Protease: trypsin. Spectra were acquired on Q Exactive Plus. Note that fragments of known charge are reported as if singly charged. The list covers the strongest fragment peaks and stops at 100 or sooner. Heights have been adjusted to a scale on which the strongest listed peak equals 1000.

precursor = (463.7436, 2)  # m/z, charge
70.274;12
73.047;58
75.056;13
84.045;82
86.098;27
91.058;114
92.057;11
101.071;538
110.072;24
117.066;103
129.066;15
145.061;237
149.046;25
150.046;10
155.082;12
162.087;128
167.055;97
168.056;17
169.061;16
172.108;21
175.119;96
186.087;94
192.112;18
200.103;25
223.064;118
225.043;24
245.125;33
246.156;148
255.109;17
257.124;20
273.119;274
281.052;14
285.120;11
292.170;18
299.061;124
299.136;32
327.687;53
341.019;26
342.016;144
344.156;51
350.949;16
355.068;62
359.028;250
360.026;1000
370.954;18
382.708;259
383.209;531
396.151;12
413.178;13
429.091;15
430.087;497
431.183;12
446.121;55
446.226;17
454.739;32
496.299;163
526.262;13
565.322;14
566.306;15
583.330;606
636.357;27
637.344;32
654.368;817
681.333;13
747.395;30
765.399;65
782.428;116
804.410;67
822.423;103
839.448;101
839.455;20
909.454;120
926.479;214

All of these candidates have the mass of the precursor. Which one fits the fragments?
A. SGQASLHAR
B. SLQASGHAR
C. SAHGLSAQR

Answer: A, SGQASLHAR. The b and y ion matches total 14 for A, 5 for B and 2 for C.

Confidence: 0.99
Peak annotations: y1 (175.119); y2 (246.156); y4 (496.299); y5 (583.330); y5++ (292.170); y6 (654.368); y6++ (327.687); y7 (782.428); y8 (839.448); b2 (145.061); b3 (273.119); b4 (344.156); b5 (431.183); b7 (681.333); y5-H2O (565.322); y5-NH3 (566.306); y6-H2O (636.357); y6-NH3 (637.344); y7-NH3 (765.399); y7-H2O++ (382.708); y8-NH3 (822.423); b3-H2O (255.109); b5-H2O (413.178); b6-H2O (526.262); a2 (117.066); a3 (245.125); prec-H2O++ (454.739); prec (926.479); QA-CO internal (172.108); GQ internal (186.087); QA internal (200.103); GQA internal (257.124); imm(Q-NH3) (84.045); imm(L/I) (86.098); imm(Q) (101.071); imm(H) (110.072)